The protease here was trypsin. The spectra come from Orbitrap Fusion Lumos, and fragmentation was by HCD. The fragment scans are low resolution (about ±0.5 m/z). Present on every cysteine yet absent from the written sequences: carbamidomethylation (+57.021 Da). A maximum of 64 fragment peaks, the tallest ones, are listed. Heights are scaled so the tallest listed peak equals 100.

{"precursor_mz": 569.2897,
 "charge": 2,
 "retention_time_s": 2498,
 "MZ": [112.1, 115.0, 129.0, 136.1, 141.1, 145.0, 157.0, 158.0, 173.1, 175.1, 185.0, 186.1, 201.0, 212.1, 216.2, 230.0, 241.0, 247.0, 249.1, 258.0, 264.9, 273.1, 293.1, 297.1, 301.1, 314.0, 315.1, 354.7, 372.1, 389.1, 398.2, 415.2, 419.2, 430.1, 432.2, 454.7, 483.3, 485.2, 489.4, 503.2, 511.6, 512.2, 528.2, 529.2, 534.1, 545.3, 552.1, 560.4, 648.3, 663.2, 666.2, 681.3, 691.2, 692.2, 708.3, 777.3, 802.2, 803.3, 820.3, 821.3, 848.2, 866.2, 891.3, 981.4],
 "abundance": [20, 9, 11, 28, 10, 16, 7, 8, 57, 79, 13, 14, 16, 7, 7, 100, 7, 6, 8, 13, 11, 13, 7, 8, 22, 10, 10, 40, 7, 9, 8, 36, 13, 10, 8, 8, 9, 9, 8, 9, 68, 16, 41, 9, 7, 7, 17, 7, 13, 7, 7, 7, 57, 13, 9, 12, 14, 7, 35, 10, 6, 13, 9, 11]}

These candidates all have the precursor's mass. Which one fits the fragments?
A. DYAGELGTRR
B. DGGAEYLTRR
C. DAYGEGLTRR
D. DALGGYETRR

B, i.e. DGGAEYLTRR.

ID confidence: 0.99
Assigned peaks: 175.1 y1 | 432.2 y3 | 545.3 y4 | 708.3 y5 | 354.7 y5(2+) | 419.2 y6(2+) | 454.7 y7(2+) | 483.3 y8(2+) | 511.6 y9(2+) | 173.1 b2 | 230.0 b3 | 301.1 b4 | 430.1 b5 | 157.0 y1-H2O | 158.0 y1-NH3 | 415.2 y3-NH3 | 891.3 y7-NH3 | 212.1 b3-H2O | 145.0 a2 | 273.1 a4 | 560.4 precursor-H2O(2+) | 136.1 imm Y